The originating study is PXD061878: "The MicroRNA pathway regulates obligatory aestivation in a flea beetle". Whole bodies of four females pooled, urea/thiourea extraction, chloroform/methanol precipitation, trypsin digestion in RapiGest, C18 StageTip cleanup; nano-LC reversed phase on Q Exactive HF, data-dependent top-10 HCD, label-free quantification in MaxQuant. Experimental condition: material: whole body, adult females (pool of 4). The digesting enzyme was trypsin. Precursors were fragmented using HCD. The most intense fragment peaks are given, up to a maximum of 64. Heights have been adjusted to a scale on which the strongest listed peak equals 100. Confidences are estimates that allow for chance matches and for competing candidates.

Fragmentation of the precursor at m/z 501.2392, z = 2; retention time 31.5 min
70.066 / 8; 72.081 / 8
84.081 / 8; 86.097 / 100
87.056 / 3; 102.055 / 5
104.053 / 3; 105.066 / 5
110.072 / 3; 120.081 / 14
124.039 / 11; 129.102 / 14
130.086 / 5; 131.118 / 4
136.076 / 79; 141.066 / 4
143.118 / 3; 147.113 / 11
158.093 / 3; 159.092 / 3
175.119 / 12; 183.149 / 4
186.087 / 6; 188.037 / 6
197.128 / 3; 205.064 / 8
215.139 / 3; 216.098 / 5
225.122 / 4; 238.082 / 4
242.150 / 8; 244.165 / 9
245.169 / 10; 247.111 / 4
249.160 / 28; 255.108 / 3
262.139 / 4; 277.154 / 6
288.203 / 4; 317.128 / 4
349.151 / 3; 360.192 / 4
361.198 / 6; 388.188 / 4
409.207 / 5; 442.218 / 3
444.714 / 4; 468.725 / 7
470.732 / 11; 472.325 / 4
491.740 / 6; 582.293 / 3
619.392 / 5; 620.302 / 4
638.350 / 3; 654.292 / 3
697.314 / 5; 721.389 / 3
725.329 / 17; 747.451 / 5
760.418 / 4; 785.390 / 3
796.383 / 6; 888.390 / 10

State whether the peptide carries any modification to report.
Modifications to report: none.

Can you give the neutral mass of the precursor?
1000.464 Da, obtained as 2 × (m/z − 1.00728).

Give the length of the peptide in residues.
Peptide length = 8 residues.

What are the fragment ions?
[(147.113, "y1"), (262.139, "y2"), (409.207, "y3"), (654.292, "y5"), (725.329, "y6"), (888.390, "y7"), (277.154, "b2"), (129.102, "y1-H2O"), (130.086, "y1-NH3"), (249.160, "a2"), (158.093, "internal-AN-CO"), (186.087, "internal-AN"), (317.128, "internal-ANM"), (349.151, "internal-YAN"), (84.081, "imm K-NH3"), (86.097, "imm L/I"), (87.056, "imm N"), (104.053, "imm M"), (120.081, "imm F"), (136.076, "imm Y")]

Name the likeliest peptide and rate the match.
IYANMFDK
Confidence: 90%

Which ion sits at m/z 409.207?
The m/z 409.207 peak is y3, meaning the last 3 residues (FDK), charge 1+.